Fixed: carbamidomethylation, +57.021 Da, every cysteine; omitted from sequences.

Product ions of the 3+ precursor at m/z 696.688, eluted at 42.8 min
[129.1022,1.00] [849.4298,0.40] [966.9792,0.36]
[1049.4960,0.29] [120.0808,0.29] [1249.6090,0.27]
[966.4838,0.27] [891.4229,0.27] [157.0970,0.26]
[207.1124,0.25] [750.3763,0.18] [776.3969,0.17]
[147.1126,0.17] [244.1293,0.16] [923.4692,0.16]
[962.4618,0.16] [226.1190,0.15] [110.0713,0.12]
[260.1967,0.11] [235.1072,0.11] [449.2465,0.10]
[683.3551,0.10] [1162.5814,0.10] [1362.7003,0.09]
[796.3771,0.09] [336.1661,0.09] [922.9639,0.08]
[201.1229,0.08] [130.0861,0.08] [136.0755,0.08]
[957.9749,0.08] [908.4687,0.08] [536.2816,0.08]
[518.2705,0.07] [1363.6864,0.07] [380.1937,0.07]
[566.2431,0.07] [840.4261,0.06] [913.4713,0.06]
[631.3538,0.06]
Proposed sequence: GVSFPTHLSISADCQDLLK
Match probability: 0.99
PTMs: only the fixed ones
Molecular formula: C91H146N24O30S
Precursor neutral mass: 2087.042 Da
Residues the ladder does not order: G1-V2, P5-T6, C14-L17
Fragment assignments:
* 147.1126 = y1
* 260.1967 = y2
* 776.3969 = y6
* 891.4229 = y7
* 962.4618 = y8
* 1049.4960 = y9
* 1162.5814 = y10
* 1249.6090 = y11
* 1362.7003 = y12
* 750.3763 = y13 2+
* 849.4298 = y15 2+
* 922.9639 = y16 2+
* 966.4838 = y17 2+
* 157.0970 = b2
* 244.1293 = b3
* 130.0861 = y1-NH3
* 840.4261 = y15-H2O 2+
* 957.9749 = y17-NH3 2+
* 226.1190 = b3-H2O
* 908.4687 = b9-H2O
* 129.1022 = a2
* 201.1229 = int LS
* 207.1124 = int SF-CO
* 235.1072 = int SF
* 336.1661 = int PTH
* 449.2465 = int PTHL
* 536.2816 = int PTHLS
* 110.0713 = H immonium
* 120.0808 = F immonium
* 923.4692 = y16 2+ isotope
* 966.9792 = y17 2+ isotope
* 1363.6864 = y12 isotope

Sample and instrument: Conditions of this sample: run type: standard; material: synthetic tryptic peptide pool. These are HCD spectra acquired on Orbitrap Fusion ETD. Material: synthetic peptides.